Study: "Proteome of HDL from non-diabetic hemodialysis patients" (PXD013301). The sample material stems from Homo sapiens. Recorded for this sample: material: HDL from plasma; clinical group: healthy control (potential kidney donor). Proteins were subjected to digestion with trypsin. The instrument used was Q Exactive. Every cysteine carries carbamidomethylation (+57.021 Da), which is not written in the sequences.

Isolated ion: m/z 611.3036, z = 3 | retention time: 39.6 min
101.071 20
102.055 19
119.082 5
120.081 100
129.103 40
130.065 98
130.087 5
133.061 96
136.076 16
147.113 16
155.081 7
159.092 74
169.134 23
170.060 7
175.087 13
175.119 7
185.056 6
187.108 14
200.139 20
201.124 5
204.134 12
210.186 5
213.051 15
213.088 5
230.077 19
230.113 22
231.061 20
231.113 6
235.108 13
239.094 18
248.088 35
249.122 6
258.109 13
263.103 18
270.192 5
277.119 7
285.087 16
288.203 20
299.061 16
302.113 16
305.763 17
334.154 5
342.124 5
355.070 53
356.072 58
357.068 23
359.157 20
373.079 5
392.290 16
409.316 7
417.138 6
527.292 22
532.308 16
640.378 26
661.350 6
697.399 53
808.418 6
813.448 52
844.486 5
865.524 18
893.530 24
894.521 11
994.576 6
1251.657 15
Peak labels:
* 101.07 = immonium Q
* 102.06 = immonium E
* 120.08 = immonium F
* 133.06 = y1
* 159.09 = immonium W
* 230.08 = y2-H2O
* 231.06 = y2-NH3
* 248.09 = y2
* 270.19 = b2
* 359.16 = internal TQE
* 417.14 = y3-NH3
* 527.29 = b4
* 640.38 = b5
* 697.40 = b6
* 865.52 = a8
* 893.53 = b8
* 994.58 = b9
* 1251.66 = b11
Best match: LREQLGPVTQEFWDN [0.99]
Modifications: none | Elemental formula: C82H122N22O26 | Monoisotopic mass: 1830.8901 Da | Intensity explained: 43% | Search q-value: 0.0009 | Protein's organism: Homo sapiens | Observed mass: 1830.889 Da | Cleavage: one end was not made by the enzyme